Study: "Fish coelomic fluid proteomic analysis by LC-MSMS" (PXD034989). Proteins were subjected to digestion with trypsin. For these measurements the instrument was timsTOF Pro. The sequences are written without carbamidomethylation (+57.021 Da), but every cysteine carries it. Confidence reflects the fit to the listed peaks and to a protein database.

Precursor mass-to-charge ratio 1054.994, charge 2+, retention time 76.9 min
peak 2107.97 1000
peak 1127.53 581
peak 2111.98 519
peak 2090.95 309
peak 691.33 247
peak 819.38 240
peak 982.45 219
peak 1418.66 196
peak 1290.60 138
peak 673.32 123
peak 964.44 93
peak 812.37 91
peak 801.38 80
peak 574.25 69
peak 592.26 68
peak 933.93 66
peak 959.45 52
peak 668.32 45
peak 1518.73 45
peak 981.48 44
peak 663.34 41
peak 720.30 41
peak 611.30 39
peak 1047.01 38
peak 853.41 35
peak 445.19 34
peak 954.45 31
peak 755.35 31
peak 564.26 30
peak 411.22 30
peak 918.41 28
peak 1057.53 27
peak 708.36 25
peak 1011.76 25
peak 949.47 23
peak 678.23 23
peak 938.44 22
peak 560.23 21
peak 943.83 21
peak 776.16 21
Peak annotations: 411.22 y3 | 812.37 y8 | 959.45 y9 | 1127.53 y11 | 564.26 y11(2+) | 1290.60 y12 | 1418.66 y13 | 933.93 y17(2+) | 445.19 b4 | 592.26 b5 | 691.33 b6 | 819.38 b7 | 982.45 b8 | 981.48 y18-18(2+) | 574.25 b5-18 | 673.32 b6-18 | 801.38 b7-18 | 964.44 b8-18 | 663.34 a6 | 954.45 a8
What it could be:
  ELSDFVQYPAFASGGEYTK (confident, 99%)
Mods: none; Molecular formula: C97H137N21O32; Cleavages seen: 9 of 18; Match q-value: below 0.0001; From protein: Ig-like domain-containing protein (A0A8C2FGZ3); Observed mass: 2107.973 Da